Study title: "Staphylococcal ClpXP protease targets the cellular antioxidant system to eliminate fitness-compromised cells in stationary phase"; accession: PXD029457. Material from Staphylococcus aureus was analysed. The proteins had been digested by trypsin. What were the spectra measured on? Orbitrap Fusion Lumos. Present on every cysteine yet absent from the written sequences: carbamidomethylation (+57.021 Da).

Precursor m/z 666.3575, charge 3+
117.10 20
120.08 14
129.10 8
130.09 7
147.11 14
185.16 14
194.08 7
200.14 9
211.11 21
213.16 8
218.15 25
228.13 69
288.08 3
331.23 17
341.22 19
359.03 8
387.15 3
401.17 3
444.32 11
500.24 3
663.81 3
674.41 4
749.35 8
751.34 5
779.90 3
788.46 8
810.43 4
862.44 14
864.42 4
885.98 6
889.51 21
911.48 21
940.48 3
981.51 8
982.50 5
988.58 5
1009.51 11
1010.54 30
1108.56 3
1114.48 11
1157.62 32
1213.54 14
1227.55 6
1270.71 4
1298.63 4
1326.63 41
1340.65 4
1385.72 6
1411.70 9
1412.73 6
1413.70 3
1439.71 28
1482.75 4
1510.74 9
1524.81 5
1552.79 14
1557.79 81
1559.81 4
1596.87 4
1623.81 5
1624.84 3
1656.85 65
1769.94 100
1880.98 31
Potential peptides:
  VQLVGDDLFVTNTEILAK and a sodium ion in place of a proton (+21.982 Da), position not fixed by the fragments 90%
Neutral mass: 1996.051 Da
Peak assignments: 147.11 y(1) +K; 218.15 y(2) +A; 331.23 y(3) +L; 444.32 y(4) +I; 674.41 y(6) +TE; 788.46 y(7) +N; 889.51 y(8) +T; 988.58 y(9) +V; 1385.72 y(12) +D[Cation:Na]LF; 1557.79 y(14) +GD; 1656.85 y(15) +V; 1769.94 y(16) +L; 228.13 b(2) +VQ; 341.22 b(3) +L; 749.35 b(7); 862.44 b(8) +L; 1009.51 b(9) +F; 1108.56 b(10) +V; 129.10 y(1)-H2O; 130.09 y(1)-NH3; 1482.75 y(13)-H2O; 1880.98 y(17)-NH3; 940.48 y(17)-H2O^2+; 211.11 b(2)-NH3; 200.14 a(2); 185.16 int LV-CO; 213.16 int LV; 120.08 F immonium